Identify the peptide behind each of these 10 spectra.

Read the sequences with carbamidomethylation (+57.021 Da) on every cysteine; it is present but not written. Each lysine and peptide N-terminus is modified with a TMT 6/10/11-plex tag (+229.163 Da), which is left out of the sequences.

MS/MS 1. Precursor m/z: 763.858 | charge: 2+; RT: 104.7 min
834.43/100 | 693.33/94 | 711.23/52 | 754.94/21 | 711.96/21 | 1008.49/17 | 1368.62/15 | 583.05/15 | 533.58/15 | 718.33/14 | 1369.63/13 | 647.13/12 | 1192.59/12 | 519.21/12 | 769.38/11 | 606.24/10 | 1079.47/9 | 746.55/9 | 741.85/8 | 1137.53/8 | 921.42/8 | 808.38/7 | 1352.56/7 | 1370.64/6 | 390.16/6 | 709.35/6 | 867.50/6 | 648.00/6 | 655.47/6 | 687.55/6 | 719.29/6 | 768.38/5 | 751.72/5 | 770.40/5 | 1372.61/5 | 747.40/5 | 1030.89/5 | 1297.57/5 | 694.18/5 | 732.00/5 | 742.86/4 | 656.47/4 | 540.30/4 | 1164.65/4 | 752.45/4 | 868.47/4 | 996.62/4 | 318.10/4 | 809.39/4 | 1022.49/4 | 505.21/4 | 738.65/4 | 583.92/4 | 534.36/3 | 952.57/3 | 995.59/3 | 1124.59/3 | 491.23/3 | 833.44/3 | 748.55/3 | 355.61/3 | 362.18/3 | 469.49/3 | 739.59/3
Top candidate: CESLDSTGLCR
Confidence: very strong
Theoretical neutral mass: 1525.7068 Da; Share of listed intensity explained: 51%; Precursor neutral mass: 1525.701 Da
Peaks accounted for: 834.43 [b(5)+]; 693.33 [y(6)+]; 754.94 [prec-H2O++]; 1008.49 [y(9)+]; 1192.59 [b(9)+]; 519.21 [b(2)+]; 606.24 [b(3)+ or y(5)+]; 1079.47 [b(8)+]; 1137.53 [y(10)+]; 921.42 [y(8)+ or b(6)+]; 808.38 [y(7)+]; 1352.56 [b(10)+]; 390.16 [b(1)+]; 694.18 [y(6)+ M+1]; 1164.65 [a(9)+]; 318.10 [y(2)-NH3+]; 809.39 [y(7)+ M+1]; 1022.49 [b(7)+]; 505.21 [y(4)+]; 491.23 [a(2)+]; 362.18 [a(1)+]

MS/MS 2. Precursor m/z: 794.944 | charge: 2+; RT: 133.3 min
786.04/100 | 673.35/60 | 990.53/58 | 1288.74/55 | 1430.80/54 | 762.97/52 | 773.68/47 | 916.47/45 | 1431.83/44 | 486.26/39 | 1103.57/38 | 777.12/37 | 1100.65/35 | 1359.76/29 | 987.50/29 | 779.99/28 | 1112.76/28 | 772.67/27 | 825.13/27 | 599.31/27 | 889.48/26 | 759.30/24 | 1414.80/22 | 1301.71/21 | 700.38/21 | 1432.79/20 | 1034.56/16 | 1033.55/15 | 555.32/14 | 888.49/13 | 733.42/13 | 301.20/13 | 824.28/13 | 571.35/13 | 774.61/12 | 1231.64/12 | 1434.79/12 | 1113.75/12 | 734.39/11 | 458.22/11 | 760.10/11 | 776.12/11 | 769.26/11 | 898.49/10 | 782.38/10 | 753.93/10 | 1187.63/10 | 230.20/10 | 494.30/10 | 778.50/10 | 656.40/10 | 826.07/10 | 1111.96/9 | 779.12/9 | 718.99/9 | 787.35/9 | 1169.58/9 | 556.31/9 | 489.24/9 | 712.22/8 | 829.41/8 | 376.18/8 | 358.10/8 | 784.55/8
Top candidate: AGQITSEALSNIR
Confidence: very strong
Theoretical neutral mass: 1587.8783 Da; Share of listed intensity explained: 51%; Precursor neutral mass: 1587.873 Da
Peaks accounted for: 786.04 [prec-H2O++]; 673.35 [y(6)+]; 990.53 [y(9)+]; 1288.74 [y(12)+]; 916.47 [b(7)+]; 486.26 [b(3)+]; 1103.57 [y(10)+]; 1100.65 [b(9)+]; 987.50 [b(8)+]; 599.31 [b(4)+]; 889.48 [y(8)+]; 1414.80 [b(12)+]; 1301.71 [b(11)+]; 700.38 [b(5)+]; 888.49 [a(7)+]; 301.20 [b(1)+]; 571.35 [a(4)+]; 1231.64 [y(11)+]; 458.22 [a(3)+]; 898.49 [b(7)-H2O+]; 1187.63 [b(10)+]; 656.40 [y(6)-NH3+]; 787.35 [b(6)+]; 1169.58 [b(10)-H2O+]; 489.24 [y(4)+]; 358.10 [b(2)+]; 784.55 [y(7)-H2O+]

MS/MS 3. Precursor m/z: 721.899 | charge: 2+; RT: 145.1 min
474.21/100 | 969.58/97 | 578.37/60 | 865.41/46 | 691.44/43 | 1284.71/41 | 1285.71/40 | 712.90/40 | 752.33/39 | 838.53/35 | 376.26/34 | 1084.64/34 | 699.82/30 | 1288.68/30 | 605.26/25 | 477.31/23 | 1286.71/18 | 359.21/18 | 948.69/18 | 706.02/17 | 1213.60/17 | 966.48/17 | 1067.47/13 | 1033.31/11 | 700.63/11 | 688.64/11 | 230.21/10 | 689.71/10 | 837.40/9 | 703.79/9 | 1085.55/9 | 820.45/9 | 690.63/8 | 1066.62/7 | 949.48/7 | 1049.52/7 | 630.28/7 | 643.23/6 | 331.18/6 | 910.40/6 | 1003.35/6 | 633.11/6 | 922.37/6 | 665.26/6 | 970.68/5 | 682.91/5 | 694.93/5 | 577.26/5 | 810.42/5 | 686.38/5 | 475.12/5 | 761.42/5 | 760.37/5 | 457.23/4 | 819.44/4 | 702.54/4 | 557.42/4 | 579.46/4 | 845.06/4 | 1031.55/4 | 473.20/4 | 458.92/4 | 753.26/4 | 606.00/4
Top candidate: EDMFITTK
Confidence: very strong
Theoretical neutral mass: 1441.7892 Da; Share of listed intensity explained: 64%; Precursor neutral mass: 1441.783 Da
Peaks accounted for: 474.21 [b(2)+]; 969.58 [y(6)+]; 578.37 [y(3)+]; 865.41 [b(5)+]; 691.44 [y(4)+]; 712.90 [prec-H2O++]; 752.33 [b(4)+]; 838.53 [y(5)+]; 376.26 [y(1)+]; 1084.64 [y(7)+]; 605.26 [b(3)+]; 477.31 [y(2)+]; 359.21 [b(1)+]; 966.48 [b(6)+]; 1067.47 [b(7)+]; 837.40 [a(5)+]; 1085.55 [y(7)+ M+1]; 820.45 [y(5)-H2O+]; 1066.62 [y(7)-H2O+]; 1049.52 [b(7)-H2O+]; 331.18 [a(1)+]; 970.68 [y(6)+ M+1]; 577.26 [a(3)+]; 475.12 [b(2)+ M+1]; 457.23 [b(2)-NH3+]; 579.46 [y(3)+ M+1]; 753.26 [b(4)+ M+1]

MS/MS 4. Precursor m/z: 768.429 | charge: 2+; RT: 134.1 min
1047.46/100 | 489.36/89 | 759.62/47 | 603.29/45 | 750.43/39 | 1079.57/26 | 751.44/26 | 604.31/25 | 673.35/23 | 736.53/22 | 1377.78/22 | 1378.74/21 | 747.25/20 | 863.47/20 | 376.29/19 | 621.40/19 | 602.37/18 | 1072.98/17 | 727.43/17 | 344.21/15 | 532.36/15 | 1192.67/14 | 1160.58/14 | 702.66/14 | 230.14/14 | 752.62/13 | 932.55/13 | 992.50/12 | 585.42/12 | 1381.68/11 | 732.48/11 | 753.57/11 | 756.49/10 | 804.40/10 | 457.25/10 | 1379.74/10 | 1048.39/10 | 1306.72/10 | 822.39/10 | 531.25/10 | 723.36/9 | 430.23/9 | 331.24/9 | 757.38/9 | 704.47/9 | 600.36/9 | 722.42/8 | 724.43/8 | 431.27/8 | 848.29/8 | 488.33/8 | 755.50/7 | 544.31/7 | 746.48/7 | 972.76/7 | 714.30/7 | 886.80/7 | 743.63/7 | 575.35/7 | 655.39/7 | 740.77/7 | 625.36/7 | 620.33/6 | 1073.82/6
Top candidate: NLSEMQDLK
Confidence: very strong
Theoretical neutral mass: 1534.8431 Da; Share of listed intensity explained: 44%; Precursor neutral mass: 1534.843 Da
Peaks accounted for: 1047.46 [b(7)+]; 489.36 [y(2)+]; 759.62 [prec-H2O++]; 1079.57 [y(7)+]; 673.35 [b(4)+]; 863.47 [y(5)+]; 376.29 [y(1)+]; 344.21 [b(1)+]; 1192.67 [y(8)+]; 1160.58 [b(8)+]; 932.55 [b(6)+]; 992.50 [y(6)+]; 732.48 [y(4)+]; 804.40 [b(5)+]; 457.25 [b(2)+]; 1048.39 [b(7)+ M+1]; 544.31 [b(3)+]; 714.30 [y(4)-H2O+]; 655.39 [b(4)-H2O+]

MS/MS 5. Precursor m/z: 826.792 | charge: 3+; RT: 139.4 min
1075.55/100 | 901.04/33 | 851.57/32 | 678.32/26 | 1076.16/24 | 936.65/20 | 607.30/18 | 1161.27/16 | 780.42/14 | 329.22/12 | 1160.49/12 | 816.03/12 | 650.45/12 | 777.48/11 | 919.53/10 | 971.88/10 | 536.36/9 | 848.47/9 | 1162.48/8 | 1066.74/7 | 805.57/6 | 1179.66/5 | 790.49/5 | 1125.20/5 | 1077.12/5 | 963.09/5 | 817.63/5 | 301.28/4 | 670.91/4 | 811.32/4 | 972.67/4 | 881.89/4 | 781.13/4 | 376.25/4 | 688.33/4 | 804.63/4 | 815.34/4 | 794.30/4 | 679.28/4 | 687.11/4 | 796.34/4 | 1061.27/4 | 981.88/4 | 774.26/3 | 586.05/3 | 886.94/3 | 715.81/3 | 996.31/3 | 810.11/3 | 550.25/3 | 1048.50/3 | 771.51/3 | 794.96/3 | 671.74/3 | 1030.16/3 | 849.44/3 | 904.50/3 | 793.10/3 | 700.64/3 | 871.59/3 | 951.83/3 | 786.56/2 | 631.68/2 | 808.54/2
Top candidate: VPQSTKAEMEAAVAACK
Confidence: very strong
Theoretical neutral mass: 2477.3591 Da; Share of listed intensity explained: 64%; Precursor neutral mass: 2477.354 Da
Peaks accounted for: 1075.55 [y(16)++]; 901.04 [b(13)++]; 851.57 [b(12)++]; 678.32 [y(4)+]; 936.65 [b(14)++]; 607.30 [y(3)+]; 780.42 [b(10)++]; 329.22 [b(1)+]; 816.03 [b(11)++]; 650.45 [b(8)++]; 777.48 [y(5)+]; 919.53 [y(7)+]; 971.88 [b(15)++]; 536.36 [y(2)+ or b(3)-H2O+]; 848.47 [y(6)+]; 1179.66 [y(9)+]; 301.28 [a(1)+]; 376.25 [y(1)+]; 679.28 [y(4)+ M+1]; 1048.50 [y(8)+]; 849.44 [y(6)+ M+1]

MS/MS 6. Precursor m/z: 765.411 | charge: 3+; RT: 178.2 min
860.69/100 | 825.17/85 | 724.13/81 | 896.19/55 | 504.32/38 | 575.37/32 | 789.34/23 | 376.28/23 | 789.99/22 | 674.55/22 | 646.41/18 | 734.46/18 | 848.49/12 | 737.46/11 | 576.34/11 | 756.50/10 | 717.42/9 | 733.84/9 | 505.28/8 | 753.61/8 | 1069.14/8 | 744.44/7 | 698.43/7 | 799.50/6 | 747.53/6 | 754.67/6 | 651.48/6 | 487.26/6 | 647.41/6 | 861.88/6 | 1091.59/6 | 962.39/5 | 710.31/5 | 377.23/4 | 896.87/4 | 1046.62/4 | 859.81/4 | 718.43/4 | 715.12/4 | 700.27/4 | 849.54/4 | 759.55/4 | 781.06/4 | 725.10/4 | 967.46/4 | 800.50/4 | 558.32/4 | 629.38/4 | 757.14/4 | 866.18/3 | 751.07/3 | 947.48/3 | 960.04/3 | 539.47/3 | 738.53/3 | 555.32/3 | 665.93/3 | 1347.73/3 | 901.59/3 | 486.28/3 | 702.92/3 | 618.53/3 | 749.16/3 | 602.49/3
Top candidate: QNLDVYEQQVMAAAQK
Confidence: very strong
Theoretical neutral mass: 2293.2142 Da; Share of listed intensity explained: 70%; Precursor neutral mass: 2293.211 Da
Peaks accounted for: 860.69 [b(13)++]; 825.17 [b(12)++]; 724.13 [b(10)++]; 896.19 [b(14)++]; 504.32 [y(2)+]; 575.37 [y(3)+]; 376.28 [y(1)+]; 674.55 [b(9)++]; 646.41 [y(4)+]; 848.49 [y(6)+]; 576.34 [y(3)+ M+1]; 717.42 [y(5)+]; 505.28 [y(2)+ M+1]; 799.50 [b(5)+]; 487.26 [y(2)-NH3+]; 647.41 [y(4)+ M+1]; 1091.59 [b(7)+]; 377.23 [y(1)+ M+1]; 718.43 [y(5)+ M+1]; 849.54 [y(6)+ M+1]; 800.50 [b(5)+ M+1]; 558.32 [y(3)-NH3+]; 629.38 [y(4)-NH3+]; 947.48 [y(7)+]; 1347.73 [b(9)+]; 486.28 [y(2)-H2O+]; 602.49 [y(9)++]

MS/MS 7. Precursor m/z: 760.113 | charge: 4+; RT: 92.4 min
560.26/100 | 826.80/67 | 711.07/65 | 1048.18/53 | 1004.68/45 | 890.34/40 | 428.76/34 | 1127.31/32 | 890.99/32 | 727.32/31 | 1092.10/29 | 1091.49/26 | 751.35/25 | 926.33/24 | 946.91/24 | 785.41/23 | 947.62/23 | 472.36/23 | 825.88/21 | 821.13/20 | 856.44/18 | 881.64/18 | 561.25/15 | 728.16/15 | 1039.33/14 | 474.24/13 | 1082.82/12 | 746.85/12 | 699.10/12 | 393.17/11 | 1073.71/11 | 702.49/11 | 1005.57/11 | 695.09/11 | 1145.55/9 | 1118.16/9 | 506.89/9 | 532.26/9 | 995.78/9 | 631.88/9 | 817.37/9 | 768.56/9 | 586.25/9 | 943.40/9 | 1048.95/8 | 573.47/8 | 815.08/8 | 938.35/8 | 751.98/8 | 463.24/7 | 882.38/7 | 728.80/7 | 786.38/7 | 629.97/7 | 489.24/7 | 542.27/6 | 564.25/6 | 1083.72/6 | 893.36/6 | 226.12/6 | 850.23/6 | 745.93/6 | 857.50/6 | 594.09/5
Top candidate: GDSAPQASSDLEDDPHTHTKEVEN
Confidence: very strong
Theoretical neutral mass: 3036.4314 Da; Share of listed intensity explained: 58%; Precursor neutral mass: 3036.423 Da
Peaks accounted for: 560.26 [b(4)+]; 826.80 [y(20)+++]; 711.07 [y(10)++]; 1048.18 [y(16)++]; 1004.68 [y(15)++]; 890.34 [y(13)++]; 428.76 [b(7)++]; 1127.31 [y(18)++]; 1091.49 [y(17)++]; 946.91 [y(14)++]; 785.41 [b(6)+]; 825.88 [y(12)++]; 856.44 [b(7)+]; 881.64 [y(13)-H2O++]; 561.25 [b(4)+ M+1]; 1145.55 [b(10)+]; 1118.16 [y(18)-H2O++]; 532.26 [a(4)+]; 631.88 [y(14)+++]; 943.40 [b(8)+]; 786.38 [b(6)+ M+1]; 629.97 [b(11)++]; 489.24 [b(3)+]; 542.27 [b(4)-H2O+]; 893.36 [b(21)+++]; 857.50 [b(7)+ M+1]

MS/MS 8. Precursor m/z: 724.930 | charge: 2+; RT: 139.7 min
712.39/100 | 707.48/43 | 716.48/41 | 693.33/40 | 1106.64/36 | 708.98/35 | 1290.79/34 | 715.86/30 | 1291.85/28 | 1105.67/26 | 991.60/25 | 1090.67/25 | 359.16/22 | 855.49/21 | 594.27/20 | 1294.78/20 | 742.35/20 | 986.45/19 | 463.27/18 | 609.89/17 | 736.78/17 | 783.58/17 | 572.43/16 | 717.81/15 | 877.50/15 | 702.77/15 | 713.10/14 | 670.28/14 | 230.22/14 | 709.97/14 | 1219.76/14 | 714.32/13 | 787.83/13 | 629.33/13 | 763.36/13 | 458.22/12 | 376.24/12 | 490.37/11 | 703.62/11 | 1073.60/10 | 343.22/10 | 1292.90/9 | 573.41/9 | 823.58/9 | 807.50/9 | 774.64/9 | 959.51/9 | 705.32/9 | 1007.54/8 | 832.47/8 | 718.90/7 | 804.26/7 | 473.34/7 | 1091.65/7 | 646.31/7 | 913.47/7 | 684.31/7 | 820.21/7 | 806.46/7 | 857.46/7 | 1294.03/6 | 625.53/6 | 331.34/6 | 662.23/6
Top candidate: EVNGILMSK
Confidence: very strong
Theoretical neutral mass: 1447.8474 Da; Share of listed intensity explained: 31%; Precursor neutral mass: 1447.845 Da
Peaks accounted for: 707.48 [y(4)+]; 715.86 [prec-H2O++]; 991.60 [y(7)+]; 1090.67 [y(8)+]; 359.16 [b(1)+]; 855.49 [b(6)+]; 594.27 [y(3)+]; 742.35 [b(5)+]; 986.45 [b(7)+]; 463.27 [y(2)+]; 572.43 [b(3)+]; 877.50 [y(6)+]; 629.33 [b(4)+]; 458.22 [b(2)+]; 376.24 [y(1)+]; 1073.60 [b(8)+]; 1091.65 [y(8)+ M+1]; 331.34 [a(1)+]

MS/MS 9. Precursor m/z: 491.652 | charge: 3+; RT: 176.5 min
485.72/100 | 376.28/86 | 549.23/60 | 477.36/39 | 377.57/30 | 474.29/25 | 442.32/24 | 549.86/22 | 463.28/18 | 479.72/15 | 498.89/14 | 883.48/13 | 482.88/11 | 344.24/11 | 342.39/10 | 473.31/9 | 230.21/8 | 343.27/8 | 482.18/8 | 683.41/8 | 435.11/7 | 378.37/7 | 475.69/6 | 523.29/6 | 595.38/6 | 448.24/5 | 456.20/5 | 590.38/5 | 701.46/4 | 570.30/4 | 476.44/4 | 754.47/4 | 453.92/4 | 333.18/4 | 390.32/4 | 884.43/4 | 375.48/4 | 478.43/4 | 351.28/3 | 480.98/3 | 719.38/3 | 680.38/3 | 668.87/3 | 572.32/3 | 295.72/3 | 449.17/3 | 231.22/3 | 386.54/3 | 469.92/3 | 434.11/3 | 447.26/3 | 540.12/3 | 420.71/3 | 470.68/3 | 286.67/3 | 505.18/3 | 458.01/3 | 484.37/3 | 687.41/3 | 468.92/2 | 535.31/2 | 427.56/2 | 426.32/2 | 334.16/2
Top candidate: LVQIAELTK
Confidence: very strong
Theoretical neutral mass: 1471.9380 Da; Share of listed intensity explained: 60%; Precursor neutral mass: 1471.934 Da
Peaks accounted for: 485.72 [prec-H2O+++]; 376.28 [y(1)+]; 549.23 [b(8)++]; 477.36 [y(2)+]; 377.57 [b(5)++]; 442.32 [b(2)+ or b(6)++]; 498.89 [b(7)++]; 883.48 [b(6)+]; 342.39 [b(4)++]; 683.41 [b(4)+]; 590.38 [y(3)+]; 570.30 [b(3)+]; 754.47 [b(5)+]; 884.43 [b(6)+ M+1]; 478.43 [y(2)+ M+1]; 719.38 [y(4)+]

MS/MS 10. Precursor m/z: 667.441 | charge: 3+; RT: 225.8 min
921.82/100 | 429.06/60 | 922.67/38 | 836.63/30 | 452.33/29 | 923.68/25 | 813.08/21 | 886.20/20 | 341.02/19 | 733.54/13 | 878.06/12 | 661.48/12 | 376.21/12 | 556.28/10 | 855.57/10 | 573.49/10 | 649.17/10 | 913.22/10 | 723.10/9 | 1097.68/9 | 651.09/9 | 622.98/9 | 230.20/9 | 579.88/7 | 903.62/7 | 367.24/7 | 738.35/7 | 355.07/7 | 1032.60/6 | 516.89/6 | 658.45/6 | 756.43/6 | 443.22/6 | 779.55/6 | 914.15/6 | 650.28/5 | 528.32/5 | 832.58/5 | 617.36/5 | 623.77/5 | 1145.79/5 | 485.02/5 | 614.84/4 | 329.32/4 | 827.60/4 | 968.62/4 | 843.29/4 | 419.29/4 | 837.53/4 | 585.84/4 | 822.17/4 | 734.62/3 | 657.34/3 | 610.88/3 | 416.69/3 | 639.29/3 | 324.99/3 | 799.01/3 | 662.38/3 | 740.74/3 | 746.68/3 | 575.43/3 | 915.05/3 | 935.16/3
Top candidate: VNLLSVLEAVKK
Confidence: very strong
Theoretical neutral mass: 1999.3014 Da; Share of listed intensity explained: 37%; Precursor neutral mass: 1999.301 Da
Peaks accounted for: 836.63 [y(11)++]; 452.33 [y(4)++]; 813.08 [b(11)++]; 733.54 [y(2)+]; 661.48 [prec-H2O+++]; 376.21 [y(1)+]; 556.28 [b(3)+]; 855.57 [b(6)+]; 573.49 [y(6)++]; 723.10 [y(9)++]; 1097.68 [b(8)+]; 622.98 [y(7)++]; 903.62 [y(4)+]; 367.24 [y(2)++]; 1032.60 [y(5)+]; 516.89 [y(5)++]; 756.43 [b(5)+]; 443.22 [b(2)+]; 779.55 [y(10)++]; 528.32 [a(3)+]; 832.58 [y(3)+]; 1145.79 [y(6)+]; 329.32 [b(1)+]; 968.62 [b(7)+]; 419.29 [b(6)-H2O++]; 734.62 [y(2)+ M+1]

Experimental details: The origin of the sample is Rattus norvegicus. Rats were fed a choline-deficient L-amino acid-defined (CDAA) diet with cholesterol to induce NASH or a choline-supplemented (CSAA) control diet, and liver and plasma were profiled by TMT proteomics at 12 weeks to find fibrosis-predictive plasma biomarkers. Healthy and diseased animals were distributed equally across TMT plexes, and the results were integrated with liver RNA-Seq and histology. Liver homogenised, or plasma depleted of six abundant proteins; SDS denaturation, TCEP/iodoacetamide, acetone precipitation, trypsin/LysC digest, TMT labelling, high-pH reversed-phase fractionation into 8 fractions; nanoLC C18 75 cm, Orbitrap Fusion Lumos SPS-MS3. The sample: strain: Han Wistar (RjHan:WI); time: 12 weeks on diet; diet: CDAA and CSAA animals mixed in one TMT plex. Cleaved with trypsin. Recorded with CID fragmentation (instrument: Orbitrap Fusion Lumos). Fragment m/z values are accurate only to about 0.5.